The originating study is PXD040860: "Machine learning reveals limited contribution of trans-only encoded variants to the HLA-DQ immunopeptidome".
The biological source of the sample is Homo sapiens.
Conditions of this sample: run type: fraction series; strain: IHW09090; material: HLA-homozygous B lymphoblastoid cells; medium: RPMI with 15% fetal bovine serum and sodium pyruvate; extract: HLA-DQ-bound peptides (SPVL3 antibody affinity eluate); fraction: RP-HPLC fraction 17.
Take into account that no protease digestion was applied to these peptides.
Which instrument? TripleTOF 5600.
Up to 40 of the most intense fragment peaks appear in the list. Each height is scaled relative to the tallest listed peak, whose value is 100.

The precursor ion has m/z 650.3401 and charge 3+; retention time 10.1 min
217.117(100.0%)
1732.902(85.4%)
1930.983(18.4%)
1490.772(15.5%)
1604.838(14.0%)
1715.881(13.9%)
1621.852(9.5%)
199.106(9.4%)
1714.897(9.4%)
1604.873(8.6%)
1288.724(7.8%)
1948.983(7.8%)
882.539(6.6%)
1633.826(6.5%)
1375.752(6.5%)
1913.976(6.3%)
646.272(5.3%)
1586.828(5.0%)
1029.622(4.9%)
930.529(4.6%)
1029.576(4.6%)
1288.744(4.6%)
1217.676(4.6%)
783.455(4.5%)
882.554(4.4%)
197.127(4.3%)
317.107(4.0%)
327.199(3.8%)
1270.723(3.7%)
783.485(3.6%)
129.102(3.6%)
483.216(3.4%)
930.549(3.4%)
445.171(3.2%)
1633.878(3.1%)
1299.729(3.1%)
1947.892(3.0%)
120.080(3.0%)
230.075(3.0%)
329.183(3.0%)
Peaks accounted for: y(2) = 217.12 | b(2) = 197.13 | b(8) = 882.54 | b(9) = 1029.62 | b(11) = 1217.68 | b(12) = 1288.72 | b(13) = 1375.75 | b(14) = 1490.77 | b(15) = 1604.84 | b(16) = 1732.90 | y(2)-H2O = 199.11 | y(15)-H2O = 1633.83 | b(12)-H2O = 1270.72 | b(15)-H2O = 1586.83 | b(16)-H2O = 1714.90 | b(16)-NH3 = 1715.88 | precursor = 1948.98 | int DN = 230.08 | int SDN = 317.11 | int PTK = 327.20 | int SQI = 329.18 | imm F = 120.08
Ranking: {"VPTKKSQIFSTASDNQPT": 0.99}
Modified residues: none; Theoretical neutral mass: 1947.9902 Da; Error: +4.3 ppm; Share of listed intensity explained: 77%; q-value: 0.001; Measured neutral mass: 1947.998 Da; Order taken from the database: V1-P2, T3-I8, S10-T11, P17-T18